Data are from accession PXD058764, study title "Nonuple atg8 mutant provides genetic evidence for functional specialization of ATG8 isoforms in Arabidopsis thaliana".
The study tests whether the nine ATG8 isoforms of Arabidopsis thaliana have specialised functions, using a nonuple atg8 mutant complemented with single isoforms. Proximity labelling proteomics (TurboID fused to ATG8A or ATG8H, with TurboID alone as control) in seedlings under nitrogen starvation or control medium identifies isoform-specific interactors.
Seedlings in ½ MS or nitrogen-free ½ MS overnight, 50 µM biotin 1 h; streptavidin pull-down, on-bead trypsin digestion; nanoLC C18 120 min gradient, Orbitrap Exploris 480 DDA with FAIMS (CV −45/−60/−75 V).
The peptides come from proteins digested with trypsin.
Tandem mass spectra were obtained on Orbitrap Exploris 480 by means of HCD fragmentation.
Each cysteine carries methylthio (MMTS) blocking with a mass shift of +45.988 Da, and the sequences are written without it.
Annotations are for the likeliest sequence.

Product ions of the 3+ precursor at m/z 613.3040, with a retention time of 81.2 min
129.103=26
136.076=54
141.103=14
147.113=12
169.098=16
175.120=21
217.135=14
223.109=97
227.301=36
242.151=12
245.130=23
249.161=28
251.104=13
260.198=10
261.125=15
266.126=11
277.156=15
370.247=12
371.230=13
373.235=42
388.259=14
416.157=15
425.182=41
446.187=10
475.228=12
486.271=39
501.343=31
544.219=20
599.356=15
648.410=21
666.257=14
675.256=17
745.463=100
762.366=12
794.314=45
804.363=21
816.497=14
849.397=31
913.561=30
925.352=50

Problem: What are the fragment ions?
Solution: y1+ (147.11) | y2+ (260.20) | y3+ (388.26) | y4+ (501.34) | y5+ (648.41) | y6+ (745.46) | y6++ (373.24) | y7+ (816.50) | y8+ (913.56) | b2+ (251.10) | b5+ (666.26) | b6+ (794.31) | b7+ (925.35) | y1-H2O+ (129.10) | y3-H2O+ (370.25) | y3-NH3+ (371.23) | a2+ (223.11) | internal PA-CO (141.10) | internal PA (169.10) | internal PF-CO (217.14) | internal IQ (242.15) | internal PF (245.13) | internal HQ (266.13) | internal DYH (416.16) | internal PFIQ (486.27) | internal DYHQ (544.22) | internal PFIQI (599.36) | imm. Y (136.08)

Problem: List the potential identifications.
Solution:
1. SYDYHQMPAPFIQIK: 99%

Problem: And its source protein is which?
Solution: AP-4 complex subunit epsilon (At1g31730, Q8L7A9), residues 251 to 265 (shared; other genes: 2).